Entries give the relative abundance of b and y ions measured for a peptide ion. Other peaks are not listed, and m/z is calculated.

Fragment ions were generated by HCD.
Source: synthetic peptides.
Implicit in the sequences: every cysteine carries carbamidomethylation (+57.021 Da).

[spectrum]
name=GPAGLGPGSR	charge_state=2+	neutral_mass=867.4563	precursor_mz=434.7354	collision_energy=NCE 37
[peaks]
Masse 155.081 Int. 899 b2
Masse 175.119 Int. 210 y1
Masse 226.119 Int. 240 b3
Masse 262.151 Int. 20 y2
Masse 283.140 Int. 150 b4
Masse 319.172 Int. 40 y3
Masse 396.224 Int. 20 b5
Masse 406.225 Int. 30 y9 2+
Masse 416.225 Int. 320 y4
Masse 453.246 Int. 10 b6
Masse 473.247 Int. 999 y5
Masse 586.331 Int. 300 y6
Masse 643.352 Int. 949 y7
Masse 714.389 Int. 989 y8

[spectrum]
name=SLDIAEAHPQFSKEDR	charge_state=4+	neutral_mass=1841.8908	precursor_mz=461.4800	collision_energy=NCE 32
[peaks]
Masse 175.119 Int. 100 y1
Masse 201.123 Int. 999 b2
Masse 290.146 Int. 70 y2
Masse 316.150 Int. 50 b3
Masse 405.535 Int. 10 y10 3+
Masse 419.188 Int. 30 y3
Masse 472.229 Int. 70 y12 3+
Masse 503.751 Int. 220 y8 2+
Masse 547.283 Int. 20 y4
Masse 572.281 Int. 120 y9 2+
Masse 607.799 Int. 130 y10 2+
Masse 634.315 Int. 100 y5
Masse 672.321 Int. 140 y11 2+
Masse 707.839 Int. 739 y12 2+
Masse 764.381 Int. 30 y13 2+
Masse 781.384 Int. 90 y6
Masse 821.895 Int. 20 y14 2+
Masse 909.442 Int. 40 y7
Masse 1006.495 Int. 549 y8

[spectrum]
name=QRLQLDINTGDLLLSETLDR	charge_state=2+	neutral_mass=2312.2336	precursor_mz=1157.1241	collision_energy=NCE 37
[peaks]
Masse 175.119 Int. 999 y1
Masse 285.167 Int. 131 b2
Masse 290.146 Int. 53 y2
Masse 398.251 Int. 53 b3
Masse 403.230 Int. 53 y3
Masse 504.278 Int. 263 y4
Masse 526.310 Int. 105 b4
Masse 627.826 Int. 131 b11 2+
Masse 633.320 Int. 53 y5
Masse 639.394 Int. 79 b5
Masse 684.367 Int. 26 b12 2+
Masse 720.352 Int. 210 y6
Masse 740.910 Int. 26 b13 2+
Masse 754.421 Int. 841 b6
Masse 833.436 Int. 105 y7
Masse 867.505 Int. 105 b7
Masse 946.520 Int. 53 y8
Masse 981.548 Int. 26 b8
Masse 1059.604 Int. 579 y9
Masse 1139.617 Int. 184 b10
Masse 1174.631 Int. 53 y10
Masse 1231.653 Int. 105 y11
Masse 1254.644 Int. 500 b11
Masse 1332.701 Int. 79 y12
Masse 1446.743 Int. 158 y13
Masse 1480.812 Int. 79 b13
Masse 1559.828 Int. 394 y14
Masse 1593.896 Int. 53 b14
Masse 1674.854 Int. 79 y15
Masse 1787.938 Int. 26 y16

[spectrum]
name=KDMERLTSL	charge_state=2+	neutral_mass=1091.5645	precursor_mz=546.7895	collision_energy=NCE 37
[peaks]
Masse 132.102 Int. 130 y1
Masse 219.134 Int. 90 y2
Masse 244.129 Int. 60 b2
Masse 589.367 Int. 80 y5
Masse 718.409 Int. 150 y6
Masse 849.450 Int. 549 y7
Masse 964.477 Int. 999 y8

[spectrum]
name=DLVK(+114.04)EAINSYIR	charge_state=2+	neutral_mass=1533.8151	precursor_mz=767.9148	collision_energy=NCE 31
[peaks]
Masse 175.119 Int. 120 y1
Masse 229.118 Int. 430 b2
Masse 288.203 Int. 70 y2
Masse 328.187 Int. 110 b3
Masse 451.266 Int. 70 y3
Masse 538.298 Int. 160 y4
Masse 570.325 Int. 90 b4
Masse 604.325 Int. 509 y9 2+
Masse 624.317 Int. 10 b10 2+
Masse 652.341 Int. 410 y5
Masse 653.859 Int. 370 y10 2+
Masse 699.367 Int. 70 b5
Masse 710.401 Int. 40 y11 2+
Masse 765.425 Int. 350 y6
Masse 770.404 Int. 60 b6
Masse 836.462 Int. 659 y7
Masse 883.488 Int. 40 b7
Masse 965.505 Int. 999 y8
Masse 997.531 Int. 20 b8
Masse 1207.643 Int. 480 y9
Masse 1306.711 Int. 70 y10

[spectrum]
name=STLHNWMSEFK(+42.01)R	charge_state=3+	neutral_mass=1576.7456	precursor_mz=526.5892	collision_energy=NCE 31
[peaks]
Masse 175.119 Int. 80 y1
Masse 189.087 Int. 80 b2
Masse 246.650 Int. 30 y3 2+
Masse 302.171 Int. 10 b3
Masse 345.224 Int. 70 y2
Masse 354.687 Int. 20 y5 2+
Masse 370.180 Int. 40 b6 2+
Masse 439.230 Int. 40 b4
Masse 492.293 Int. 360 y3
Masse 553.273 Int. 120 b5
Masse 621.336 Int. 230 y4
Masse 638.798 Int. 30 y9 2+
Masse 695.340 Int. 50 y10 2+
Masse 708.367 Int. 999 y5
Masse 739.352 Int. 210 b6
Masse 745.864 Int. 20 y11 2+
Masse 839.408 Int. 100 y6
Masse 870.393 Int. 30 b7
Masse 1025.487 Int. 20 y7
Masse 1139.530 Int. 50 y8